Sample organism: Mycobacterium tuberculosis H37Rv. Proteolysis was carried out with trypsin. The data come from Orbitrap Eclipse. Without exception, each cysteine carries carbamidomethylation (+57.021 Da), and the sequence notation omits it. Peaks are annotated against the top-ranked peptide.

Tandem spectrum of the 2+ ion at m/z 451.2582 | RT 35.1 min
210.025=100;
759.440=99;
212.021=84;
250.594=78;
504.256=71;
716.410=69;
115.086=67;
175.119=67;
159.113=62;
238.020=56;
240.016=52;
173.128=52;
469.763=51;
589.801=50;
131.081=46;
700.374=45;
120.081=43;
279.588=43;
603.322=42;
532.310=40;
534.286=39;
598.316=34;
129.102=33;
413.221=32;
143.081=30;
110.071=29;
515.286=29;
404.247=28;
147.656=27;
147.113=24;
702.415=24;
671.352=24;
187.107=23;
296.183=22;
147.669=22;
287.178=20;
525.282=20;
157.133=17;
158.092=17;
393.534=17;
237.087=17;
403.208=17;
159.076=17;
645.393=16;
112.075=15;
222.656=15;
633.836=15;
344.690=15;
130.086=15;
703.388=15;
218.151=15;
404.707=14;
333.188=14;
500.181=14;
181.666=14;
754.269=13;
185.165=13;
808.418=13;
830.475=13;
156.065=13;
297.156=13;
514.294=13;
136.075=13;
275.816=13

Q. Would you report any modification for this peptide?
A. No, nothing to report.

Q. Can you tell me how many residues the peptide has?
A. Number of residues: 10.

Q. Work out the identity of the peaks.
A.
mz,ion
147.113,y1 +K
218.151,y2 +A
404.247,y4 +SV
532.310,y5 +Q
645.393,y6 +L
702.415,y7 +G
759.440,y8 +G
830.475,y9 +A
143.081,b2 +AA
129.102,y1-H2O
130.086,y1-NH3
514.294,y5-H2O
515.286,y5-NH3
115.086,a2

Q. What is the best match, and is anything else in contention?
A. AAGGLQSVAK (99%)
Likely co-fragmented peptide: SVLVTGGNR (2+), giving y1 175.119, b2 187.107, y4 403.208, y5 504.256, y6 603.322, y7 716.410